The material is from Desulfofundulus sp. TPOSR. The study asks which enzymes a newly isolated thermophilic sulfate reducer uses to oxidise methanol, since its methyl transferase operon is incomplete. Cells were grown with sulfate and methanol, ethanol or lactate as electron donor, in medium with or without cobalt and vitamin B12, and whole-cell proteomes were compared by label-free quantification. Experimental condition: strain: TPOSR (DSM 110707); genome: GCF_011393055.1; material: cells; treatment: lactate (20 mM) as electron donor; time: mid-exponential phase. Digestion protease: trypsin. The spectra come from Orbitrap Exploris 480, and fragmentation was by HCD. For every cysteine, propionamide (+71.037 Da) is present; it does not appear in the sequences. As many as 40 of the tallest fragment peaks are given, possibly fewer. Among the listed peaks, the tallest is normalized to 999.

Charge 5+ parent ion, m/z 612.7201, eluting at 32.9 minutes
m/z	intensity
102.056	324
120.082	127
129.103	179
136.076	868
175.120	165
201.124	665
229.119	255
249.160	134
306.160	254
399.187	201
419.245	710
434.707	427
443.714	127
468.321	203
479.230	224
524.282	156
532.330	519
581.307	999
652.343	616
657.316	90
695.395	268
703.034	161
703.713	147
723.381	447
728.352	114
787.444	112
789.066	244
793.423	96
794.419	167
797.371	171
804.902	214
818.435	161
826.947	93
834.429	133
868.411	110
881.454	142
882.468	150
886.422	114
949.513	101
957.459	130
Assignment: VGDRVLFSKYAGNEVKIDDEEYLIMR, 90%
Molecular formula: C136H215N35O43S | Mass error: +6.8 ppm | Share of listed intensity explained: 39% | Bond coverage: 8 of 25 | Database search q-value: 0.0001 | Protein match: Co-chaperonin GroES (groES, A0A1M6E6F8) | Location: 61-86 | Measured neutral mass: 3058.564 Da | Stretches of unproven order: V1-F7, S8-V15, K16-D19
Peaks accounted for: 102.056 -> immonium E, 120.082 -> immonium F, 129.103 -> a2, 136.076 -> immonium Y, 175.120 -> y1, 306.160 -> y2, 419.245 -> y3, 532.330 -> y4, 695.395 -> y5, 703.034 -> b19(3+), 787.444 -> b7, 789.066 -> b21(3+), 818.435 -> b15(2+)
Another precursor seems to contribute: DIPETVTEASAAAGYVSR (3+), giving 229.119 -> b2, 524.282 -> y4, 581.307 -> y5, 652.343 -> y6, 723.381 -> y7, 794.419 -> y8, 881.454 -> y9